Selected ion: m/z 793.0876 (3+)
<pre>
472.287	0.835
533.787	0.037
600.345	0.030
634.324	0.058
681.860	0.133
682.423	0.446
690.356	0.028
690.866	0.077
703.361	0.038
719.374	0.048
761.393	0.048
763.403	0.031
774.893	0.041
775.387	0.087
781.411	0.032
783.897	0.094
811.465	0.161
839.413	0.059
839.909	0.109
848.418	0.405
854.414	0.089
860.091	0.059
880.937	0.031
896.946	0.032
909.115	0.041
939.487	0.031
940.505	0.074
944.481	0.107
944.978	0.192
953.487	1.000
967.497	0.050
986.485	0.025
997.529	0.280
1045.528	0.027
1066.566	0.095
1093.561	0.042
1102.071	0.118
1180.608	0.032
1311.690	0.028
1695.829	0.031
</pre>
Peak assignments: 472.287 y4, 682.423 y6, 811.465 y7, 940.505 y8, 997.529 y9, 1311.690 y12, 854.414 b8, 967.497 b9, 1066.566 b10, 533.787 b10²⁺, 1180.608 b11, 634.324 b12²⁺, 690.866 b13²⁺, 719.374 b14²⁺, 783.897 b15²⁺, 1695.829 b16, 848.418 b16²⁺, 896.946 b17²⁺, 953.487 b18²⁺, 1045.528 b20²⁺, 1102.071 b21²⁺, 681.860 b13-H2O²⁺, 774.893 b15-H2O²⁺, 775.387 b15-NH3²⁺, 839.413 b16-H2O²⁺, 839.909 b16-NH3²⁺, 944.481 b18-H2O²⁺, 944.978 b18-NH3²⁺, 1093.561 b21-NH3²⁺
Putative IDs:
1. HFDLGNGILVNSLGEEPIPSLR - 99%
PTMs: none | Chemical formula: C106H169N29O33 | Theoretical neutral mass: 2376.2438 Da | Precursor mass error: -1.2 ppm | Bonds covered: 13 of 21 | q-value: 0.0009 | Source protein: E3 ubiquitin-protein ligase RNF169 (Rnf169, E9Q7F2) | Position in protein: 585-606 | Observed mass: 2376.241 Da | Peptide ends: one end was not made by the enzyme | Order not shown by the fragments: H1-I8, P19-S20

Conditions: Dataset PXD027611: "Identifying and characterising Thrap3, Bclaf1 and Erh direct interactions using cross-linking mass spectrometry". The biological source of the sample is Mus musculus. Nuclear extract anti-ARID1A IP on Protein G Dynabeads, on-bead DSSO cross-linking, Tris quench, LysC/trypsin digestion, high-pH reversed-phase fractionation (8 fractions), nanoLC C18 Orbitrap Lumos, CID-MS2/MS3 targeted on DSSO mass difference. The proteins were cleaved with trypsin. Fragmentation by CID; spectra measured on Orbitrap Fusion Lumos.